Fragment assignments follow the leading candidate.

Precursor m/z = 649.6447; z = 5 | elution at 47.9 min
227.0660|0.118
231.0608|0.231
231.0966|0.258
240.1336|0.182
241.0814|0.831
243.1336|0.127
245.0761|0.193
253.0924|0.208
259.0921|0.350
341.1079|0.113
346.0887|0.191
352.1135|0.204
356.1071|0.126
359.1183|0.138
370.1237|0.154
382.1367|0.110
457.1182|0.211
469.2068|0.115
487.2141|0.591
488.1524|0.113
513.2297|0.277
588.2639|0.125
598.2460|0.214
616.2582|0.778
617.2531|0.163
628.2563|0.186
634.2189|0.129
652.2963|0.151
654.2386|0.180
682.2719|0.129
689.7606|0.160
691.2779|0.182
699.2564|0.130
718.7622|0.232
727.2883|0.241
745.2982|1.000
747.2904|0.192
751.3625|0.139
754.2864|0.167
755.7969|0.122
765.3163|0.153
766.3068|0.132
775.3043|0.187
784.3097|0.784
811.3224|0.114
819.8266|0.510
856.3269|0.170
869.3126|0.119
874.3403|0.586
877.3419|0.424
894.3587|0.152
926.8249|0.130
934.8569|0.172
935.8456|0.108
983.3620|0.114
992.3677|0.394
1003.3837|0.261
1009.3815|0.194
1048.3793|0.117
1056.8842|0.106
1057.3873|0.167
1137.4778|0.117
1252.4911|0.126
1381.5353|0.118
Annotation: [(513.2297, "y4"), (628.2563, "y5 +D"), (765.3163, "y6 +H"), (894.3587, "y7 +E"), (1009.3815, "y8 +D"), (1137.4778, "y9 +K"), (691.2779, "y11++ +ED"), (755.7969, "y12++ +E"), (784.3097, "y13++ +G"), (819.8266, "y14++ +A"), (877.3419, "y15++ +D"), (934.8569, "y16++ +D"), (992.3677, "y17++ +D"), (1056.8842, "y18++ +E"), (487.2141, "b5"), (616.2582, "b6 +E"), (745.2982, "b7 +E"), (874.3403, "b8 +E"), (1003.3837, "b9 +E"), (243.1336, "y2-H2O"), (682.2719, "y11-H2O++"), (747.2904, "y12-NH3++"), (775.3043, "y13-H2O++"), (811.3224, "y14-NH3++"), (983.3620, "y17-H2O++"), (1048.3793, "y18-NH3++"), (240.1336, "b2-H2O"), (469.2068, "b5-H2O"), (598.2460, "b6-H2O"), (727.2883, "b7-H2O"), (856.3269, "b8-H2O"), (588.2639, "a6"), (227.0660, "int(DE-H2O)"), (231.0608, "int(DD)"), (231.0966, "int(EE-CO)"), (241.0814, "int(EE-H2O)"), (245.0761, "int(DE)"), (253.0924, "int(HD)"), (259.0921, "int(EE)"), (346.0887, "int(DDD)"), (359.1183, "int(EGGD)"), (382.1367, "int(DEH)"), (1057.3873, "y18++ iso1")]
Top candidate: KEGGDEEEEEEDDDAGEEDKDEHDHDEL
Estimated probability: 99%
Molecular formula: C126H182N34O67
Precursor mass error: -0.3 ppm
Explained intensity: 79%
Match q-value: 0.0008
From protein: Calreticulin (MEDL_18512, A0A8S3R7D4)
Taxon: Mytilus edulis
Neutral mass: 3243.187 Da
Stretches of unproven order: K1-D5, E18-D19, H25-L28

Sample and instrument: The sample is from Mytilus edulis. Sample conditions: material: digestive gland mitochondria; extract: phosphoprotein enrichment; treatment: hypoxia-reoxygenation (10 min anoxia, 15 min reoxygenation). The protease used was trypsin. Measured on Q Exactive.